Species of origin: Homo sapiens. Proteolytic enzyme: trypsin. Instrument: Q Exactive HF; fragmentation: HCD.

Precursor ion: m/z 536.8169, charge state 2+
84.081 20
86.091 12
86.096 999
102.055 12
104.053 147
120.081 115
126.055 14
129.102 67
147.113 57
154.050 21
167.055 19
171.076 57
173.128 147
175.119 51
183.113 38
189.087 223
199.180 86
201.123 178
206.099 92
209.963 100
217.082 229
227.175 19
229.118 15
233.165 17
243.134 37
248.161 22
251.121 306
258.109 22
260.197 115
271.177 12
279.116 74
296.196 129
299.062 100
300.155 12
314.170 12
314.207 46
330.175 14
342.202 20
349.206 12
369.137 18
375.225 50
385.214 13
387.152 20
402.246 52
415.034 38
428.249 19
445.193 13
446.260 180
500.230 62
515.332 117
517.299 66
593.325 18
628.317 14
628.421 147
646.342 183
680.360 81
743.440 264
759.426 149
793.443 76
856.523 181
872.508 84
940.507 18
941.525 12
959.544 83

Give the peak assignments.
* 147.113 = y1
* 260.197 = y2
* 375.225 = y3
* 446.260 = y4
* 517.299 = y5
* 646.342 = y6
* 759.426 = y7
* 872.508 = y8
* 959.544 = y9
* 201.123 = b2
* 314.207 = b3
* 129.102 = y1-H2O
* 428.249 = y4-H2O
* 941.525 = y9-H2O
* 183.113 = b2-H2O
* 296.196 = b3-H2O
* 173.128 = a2
* 199.180 = internal LL-CO
* 227.175 = internal LL
* 229.118 = internal DL
* 243.134 = internal LE
* 258.109 = internal AAD
* 300.155 = internal ADL
* 314.170 = internal LEA
* 387.152 = internal EAAD
* 84.081 = immonium K-NH3
* 86.096 = immonium L/I
* 102.055 = immonium E

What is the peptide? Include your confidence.
LSLLEAADLK - near certain

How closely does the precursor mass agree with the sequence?
Referenced to the computed m/z of 536.8161, the error is +1.6 ppm.

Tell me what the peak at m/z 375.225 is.
The peak at m/z 375.225 is y3: the last 3 residues (DLK), charge 1+.

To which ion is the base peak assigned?
The ion immonium L/I accounts for m/z 86.096: the immonium ion of leucine or isoleucine.

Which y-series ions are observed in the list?
y1, y2, y3, y4, y5, y6, y7, y8 and y9.